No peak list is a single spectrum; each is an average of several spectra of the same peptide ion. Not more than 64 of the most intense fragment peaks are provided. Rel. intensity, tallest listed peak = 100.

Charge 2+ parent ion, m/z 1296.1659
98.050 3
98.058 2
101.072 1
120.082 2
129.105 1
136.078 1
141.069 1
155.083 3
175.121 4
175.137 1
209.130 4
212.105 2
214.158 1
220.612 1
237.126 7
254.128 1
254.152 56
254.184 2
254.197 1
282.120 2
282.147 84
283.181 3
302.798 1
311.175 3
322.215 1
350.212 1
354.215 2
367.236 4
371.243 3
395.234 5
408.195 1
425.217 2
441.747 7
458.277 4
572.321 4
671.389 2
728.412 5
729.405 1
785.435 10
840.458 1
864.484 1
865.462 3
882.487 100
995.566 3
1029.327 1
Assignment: M[Oxidation]SKSENLYSAARELIPGGVNSPVR [good]
Modifications: oxidation on M1 | Molecular formula: C110H183N33O37S | Backbone bonds with an ion: 9 of 23 | Protein match: Glutamate-1-semialdehyde 2,1-aminomutase (hemL, P23893) | Residues: 1-24 | Stretches of unproven order: M1-L14, P22-V23
Fragment ions: y9 at 882.487, y8 at 785.435, y7 at 728.412, y5 at 572.321, y4 at 458.277, y1 at 175.121, int. PG at 155.083, int. PGGV at 311.175, y9-NH3 at 865.462, y10 at 995.566, y3 at 371.243, int. PGG at 212.105, y6 at 671.389, y3-NH3 at 354.215, int. PGGVN at 425.217, immonium Y at 136.078, y7 isotope at 729.405, y9-H2O at 864.484

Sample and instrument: The sample is from Escherichia coli. The experiment used HCD for fragmentation.